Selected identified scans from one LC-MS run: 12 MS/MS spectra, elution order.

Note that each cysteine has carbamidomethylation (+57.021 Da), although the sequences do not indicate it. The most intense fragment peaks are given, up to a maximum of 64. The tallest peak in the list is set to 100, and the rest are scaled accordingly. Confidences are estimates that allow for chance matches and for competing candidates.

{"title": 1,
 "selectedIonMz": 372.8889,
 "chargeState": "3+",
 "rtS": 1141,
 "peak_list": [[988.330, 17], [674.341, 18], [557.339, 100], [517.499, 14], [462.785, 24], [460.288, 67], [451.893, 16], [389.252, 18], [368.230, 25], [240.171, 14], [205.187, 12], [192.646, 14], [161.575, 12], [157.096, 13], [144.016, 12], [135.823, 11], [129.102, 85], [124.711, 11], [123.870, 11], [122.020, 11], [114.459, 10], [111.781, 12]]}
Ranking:
* KGVM[Oxidation]KPATIR (confidence 0.90)
What each peak is: y5 (557.339), y4 (460.288), b4-CH4SO (368.230), y3 (389.252)

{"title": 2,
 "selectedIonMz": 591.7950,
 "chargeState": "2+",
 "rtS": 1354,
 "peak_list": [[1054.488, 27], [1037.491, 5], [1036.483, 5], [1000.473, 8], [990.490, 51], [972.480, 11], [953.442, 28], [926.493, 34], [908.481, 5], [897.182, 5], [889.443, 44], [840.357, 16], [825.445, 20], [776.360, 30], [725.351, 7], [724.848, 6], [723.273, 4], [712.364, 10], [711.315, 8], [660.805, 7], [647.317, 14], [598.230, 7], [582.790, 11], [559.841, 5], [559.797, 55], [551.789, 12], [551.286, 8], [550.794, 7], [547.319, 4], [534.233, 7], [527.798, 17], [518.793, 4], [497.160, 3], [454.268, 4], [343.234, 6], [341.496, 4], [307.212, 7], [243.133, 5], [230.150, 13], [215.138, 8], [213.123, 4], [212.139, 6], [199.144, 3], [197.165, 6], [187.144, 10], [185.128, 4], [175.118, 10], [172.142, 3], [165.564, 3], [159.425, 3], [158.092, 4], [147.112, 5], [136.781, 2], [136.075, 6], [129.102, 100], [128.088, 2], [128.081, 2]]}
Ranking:
* KTIELM[Oxidation]M[Oxidation]ER (confidence 0.99)
What each peak is: prec-CH4SO 2+ (559.797), y8-CH4SO (990.490), y7-CH4SO (889.443), y6-CH4SO (776.360), y7 (953.442), y8 (1054.488), y6 (840.357), y5-CH4SO (647.317), b2 (230.150), prec-H2O 2+ (582.790), y1 (175.118), y5 (711.315), y4-CH4SO (534.233), y4 (598.230), b2-H2O (212.139), b3 (343.234), y8-H2O 13C (1037.491), y8-H2O (1036.483), b4-H2O (454.268), b2-NH3 (213.123), y1-NH3 (158.092)

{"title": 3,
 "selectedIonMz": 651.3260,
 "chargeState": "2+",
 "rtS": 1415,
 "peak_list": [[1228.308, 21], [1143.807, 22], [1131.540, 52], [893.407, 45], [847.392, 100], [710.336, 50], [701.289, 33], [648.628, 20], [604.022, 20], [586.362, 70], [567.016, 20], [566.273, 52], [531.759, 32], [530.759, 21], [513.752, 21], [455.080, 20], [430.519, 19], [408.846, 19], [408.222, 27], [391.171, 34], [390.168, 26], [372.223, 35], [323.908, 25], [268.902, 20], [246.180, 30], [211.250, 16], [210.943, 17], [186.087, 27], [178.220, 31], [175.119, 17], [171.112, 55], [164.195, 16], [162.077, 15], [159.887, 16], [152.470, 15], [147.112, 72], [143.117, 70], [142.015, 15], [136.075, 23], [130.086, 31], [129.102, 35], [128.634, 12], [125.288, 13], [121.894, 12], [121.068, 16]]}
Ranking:
* AVANVHDDAYVK (confidence 0.99)
What each peak is: y7 (847.392), y1 (147.112), a2 (143.117), b2 (171.112), y10 (1131.540), y10 2+ (566.273), y6 (710.336), b9 (893.407), y1-H2O (129.102), y1-NH3 (130.086), y2 (246.180), internal-AN (186.087), imm(Y) (136.075), y9 2+ (530.759)

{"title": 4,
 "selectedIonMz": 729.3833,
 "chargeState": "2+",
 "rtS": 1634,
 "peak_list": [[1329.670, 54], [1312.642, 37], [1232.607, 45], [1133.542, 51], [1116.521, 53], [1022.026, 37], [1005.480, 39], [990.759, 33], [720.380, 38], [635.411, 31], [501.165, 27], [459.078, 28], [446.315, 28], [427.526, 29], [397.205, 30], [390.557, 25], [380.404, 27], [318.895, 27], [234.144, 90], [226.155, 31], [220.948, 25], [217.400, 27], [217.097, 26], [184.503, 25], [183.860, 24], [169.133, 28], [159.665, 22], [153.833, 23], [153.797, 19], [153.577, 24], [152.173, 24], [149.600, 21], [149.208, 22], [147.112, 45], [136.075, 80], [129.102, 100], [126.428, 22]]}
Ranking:
* KPVQFSSSISYSK (confidence 0.99)
What each peak is: y1-H2O (129.102), y2 (234.144), imm(Y) (136.075), y12 (1329.670), y10-NH3 (1116.521), y10 (1133.542), y1 (147.112), y11 (1232.607), y9 (1005.480), prec-H2O 2+ (720.380), y12-NH3 (1312.642), b2 (226.155), y3 (397.205)

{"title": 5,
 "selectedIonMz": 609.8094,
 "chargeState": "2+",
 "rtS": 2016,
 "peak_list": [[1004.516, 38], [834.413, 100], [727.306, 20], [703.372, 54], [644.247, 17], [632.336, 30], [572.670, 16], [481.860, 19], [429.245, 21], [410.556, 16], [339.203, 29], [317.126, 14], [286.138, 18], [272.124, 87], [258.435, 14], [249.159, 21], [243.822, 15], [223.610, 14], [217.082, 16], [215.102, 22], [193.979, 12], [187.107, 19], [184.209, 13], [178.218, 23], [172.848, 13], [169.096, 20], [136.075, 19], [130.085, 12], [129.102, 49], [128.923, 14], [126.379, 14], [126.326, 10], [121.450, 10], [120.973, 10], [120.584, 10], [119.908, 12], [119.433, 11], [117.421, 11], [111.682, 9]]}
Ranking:
* VDGLMANLNSGK (confidence 0.90)
What each peak is: y8 (834.413), b3 (272.124), y7 (703.372), y1-H2O (129.102), y10 (1004.516), y6 (632.336), b2 (215.102), a2 (187.107), internal-DGL (286.138), internal-MAN (317.126), y1-NH3 (130.085)

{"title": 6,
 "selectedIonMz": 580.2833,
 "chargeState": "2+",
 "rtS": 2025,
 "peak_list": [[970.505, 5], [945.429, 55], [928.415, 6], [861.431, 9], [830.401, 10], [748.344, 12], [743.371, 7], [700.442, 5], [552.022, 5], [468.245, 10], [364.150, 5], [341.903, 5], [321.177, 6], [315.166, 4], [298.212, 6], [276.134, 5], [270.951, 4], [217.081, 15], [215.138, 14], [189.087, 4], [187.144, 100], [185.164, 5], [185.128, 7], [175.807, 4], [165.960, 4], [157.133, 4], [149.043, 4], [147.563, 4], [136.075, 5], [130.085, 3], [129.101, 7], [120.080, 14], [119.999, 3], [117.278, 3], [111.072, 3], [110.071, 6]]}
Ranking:
* TIDSFQFSSK (confidence 0.99)
What each peak is: a2 (187.144), y8 (945.429), imm(F) (120.080), b2 (215.138), y7 (830.401), y4 (468.245), y1-H2O (129.101), y6 (743.371), y3 (321.177), internal-FQ (276.134), y1-NH3 (130.085)

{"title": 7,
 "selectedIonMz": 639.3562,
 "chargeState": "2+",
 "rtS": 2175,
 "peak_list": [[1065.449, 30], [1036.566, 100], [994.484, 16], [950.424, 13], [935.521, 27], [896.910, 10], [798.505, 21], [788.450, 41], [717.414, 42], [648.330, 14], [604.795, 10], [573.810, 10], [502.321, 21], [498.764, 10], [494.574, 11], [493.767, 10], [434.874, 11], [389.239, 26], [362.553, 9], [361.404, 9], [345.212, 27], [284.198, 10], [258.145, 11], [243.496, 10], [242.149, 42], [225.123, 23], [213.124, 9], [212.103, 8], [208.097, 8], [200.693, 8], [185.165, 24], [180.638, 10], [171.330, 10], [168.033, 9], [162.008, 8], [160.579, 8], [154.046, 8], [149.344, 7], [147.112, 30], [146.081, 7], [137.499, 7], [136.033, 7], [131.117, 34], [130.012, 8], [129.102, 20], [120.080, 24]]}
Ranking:
* IQTFASQIIEK (confidence 0.99)
What each peak is: y9 (1036.566), y6 (717.414), b2 (242.149), y7 (788.450), y1 (147.112), y8 (935.521), y3 (389.239), imm(F) (120.080), b2-NH3 (225.123), y4 (502.321), y1-H2O (129.102), b6 (648.330), y2-H2O (258.145), y10-H2O 2+ (573.810)

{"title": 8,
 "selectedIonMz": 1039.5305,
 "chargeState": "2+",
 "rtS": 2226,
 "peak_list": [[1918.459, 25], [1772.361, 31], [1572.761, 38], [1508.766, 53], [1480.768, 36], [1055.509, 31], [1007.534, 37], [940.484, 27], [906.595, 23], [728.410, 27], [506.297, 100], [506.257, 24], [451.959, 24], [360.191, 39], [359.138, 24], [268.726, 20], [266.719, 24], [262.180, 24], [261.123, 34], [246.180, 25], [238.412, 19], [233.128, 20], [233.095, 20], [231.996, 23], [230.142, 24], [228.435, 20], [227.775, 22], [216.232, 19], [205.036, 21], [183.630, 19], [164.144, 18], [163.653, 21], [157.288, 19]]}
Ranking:
* VSLTGRNPDDGISM[Oxidation]IPYVK (confidence 0.90)
What each peak is: y4 (506.297), b15-CH4SO (1508.766), internal-PYV (360.191), b15 (1572.761), prec-CH4SO 2+ (1007.534), b10 (1055.509), b7 (728.410), b9 (940.484), y2 (246.180)

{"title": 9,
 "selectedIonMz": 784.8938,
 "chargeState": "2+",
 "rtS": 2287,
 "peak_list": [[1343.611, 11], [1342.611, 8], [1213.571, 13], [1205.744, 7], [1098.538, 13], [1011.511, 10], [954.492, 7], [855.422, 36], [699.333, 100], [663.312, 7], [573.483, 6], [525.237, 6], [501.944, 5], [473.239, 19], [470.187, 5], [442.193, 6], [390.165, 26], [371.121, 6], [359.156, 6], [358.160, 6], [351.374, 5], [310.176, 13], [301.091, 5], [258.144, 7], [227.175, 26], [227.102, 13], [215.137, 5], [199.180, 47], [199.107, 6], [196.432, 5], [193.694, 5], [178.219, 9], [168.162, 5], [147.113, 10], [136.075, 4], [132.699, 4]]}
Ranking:
* ILEDSGVGVPEYYK (confidence 0.99)
What each peak is: y5 (699.333), a2 (199.180), y7 (855.422), b2 (227.175), internal-PEY (390.165), y3 (473.239), internal-PE (227.102), y11 (1213.571), y2 (310.176), y10 (1098.538), y12 13C (1343.611), y1 (147.113), y9 (1011.511), y12 (1342.611), y8 (954.492), internal-PE-CO (199.107), internal-DSGV (359.156), internal-LED (358.160), imm(Y) (136.075)

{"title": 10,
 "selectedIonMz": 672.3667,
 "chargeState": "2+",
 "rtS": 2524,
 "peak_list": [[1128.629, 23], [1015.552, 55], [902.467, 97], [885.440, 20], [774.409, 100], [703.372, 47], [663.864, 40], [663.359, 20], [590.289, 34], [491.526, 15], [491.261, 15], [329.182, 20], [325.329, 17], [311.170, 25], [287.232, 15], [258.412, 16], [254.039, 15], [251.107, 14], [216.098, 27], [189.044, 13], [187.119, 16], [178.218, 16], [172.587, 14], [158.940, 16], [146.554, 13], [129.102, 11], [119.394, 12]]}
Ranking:
* QSILQALAEQSR (confidence 0.99)
What each peak is: y7 (774.409), y8 (902.467), y9 (1015.552), y6 (703.372), y5 (590.289), b2 (216.098), b3-H2O (311.170), y10 (1128.629), y8-NH3 (885.440), prec-H2O 2+ (663.359), b3 (329.182)

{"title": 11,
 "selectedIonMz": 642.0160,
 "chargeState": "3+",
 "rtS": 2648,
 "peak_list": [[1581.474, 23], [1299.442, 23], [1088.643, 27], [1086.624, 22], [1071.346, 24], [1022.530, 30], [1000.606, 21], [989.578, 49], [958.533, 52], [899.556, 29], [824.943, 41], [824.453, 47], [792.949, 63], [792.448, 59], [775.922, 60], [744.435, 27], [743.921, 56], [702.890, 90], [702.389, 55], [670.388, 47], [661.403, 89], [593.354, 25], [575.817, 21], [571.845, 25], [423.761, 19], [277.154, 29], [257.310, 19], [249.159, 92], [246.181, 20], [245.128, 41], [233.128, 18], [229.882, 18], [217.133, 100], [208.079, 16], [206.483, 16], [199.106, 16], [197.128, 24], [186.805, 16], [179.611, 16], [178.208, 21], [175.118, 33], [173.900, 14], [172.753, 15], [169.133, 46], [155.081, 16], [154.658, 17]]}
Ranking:
* YLPFGPVKDVM[Oxidation]PYLIR (confidence 0.90)
What each peak is: a2 (249.159), y12 2+ 13C (702.890), y5 (661.403), y14-CH4SO 2+ 13C (792.949), y13 2+ (775.922), y14-CH4SO 2+ (792.448), y13-CH4SO 2+ (743.921), y12 2+ (702.389), y8-CH4SO (958.533), y14 2+ (824.453), y12-CH4SO 2+ (670.388), y1 (175.118), y8 (1022.530), b2 (277.154), y6-CH4SO (744.435), y9-CH4SO (1086.624), y9 2+ (575.817)

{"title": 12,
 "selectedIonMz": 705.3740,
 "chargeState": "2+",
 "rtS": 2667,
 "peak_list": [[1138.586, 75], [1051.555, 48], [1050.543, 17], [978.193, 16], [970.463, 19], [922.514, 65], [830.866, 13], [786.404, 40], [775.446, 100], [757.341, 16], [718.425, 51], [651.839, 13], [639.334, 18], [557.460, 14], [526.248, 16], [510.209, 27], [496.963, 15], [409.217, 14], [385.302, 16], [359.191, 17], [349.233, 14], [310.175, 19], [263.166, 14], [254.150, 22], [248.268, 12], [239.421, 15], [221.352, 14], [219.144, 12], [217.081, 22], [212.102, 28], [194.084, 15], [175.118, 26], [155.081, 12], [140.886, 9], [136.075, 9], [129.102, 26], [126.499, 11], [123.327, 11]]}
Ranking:
* ATVSEFGPVLFSR (confidence 0.99)
What each peak is: y7 (775.446), y10 (1138.586), y8 (922.514), y6 (718.425), y9 (1051.555), y1 (175.118), internal-SE (217.081), b3-H2O (254.150), b4 (359.191), y3 (409.217), b2-H2O (155.081)

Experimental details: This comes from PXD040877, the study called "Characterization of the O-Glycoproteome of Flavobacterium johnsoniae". The sample is from Flavobacterium johnsoniae UW101. Experimental condition: strain: UW101; extract: SDS-PAGE gel bands, trypsin digest. Protease for the digest: trypsin. Spectra were acquired on Orbitrap Fusion Lumos.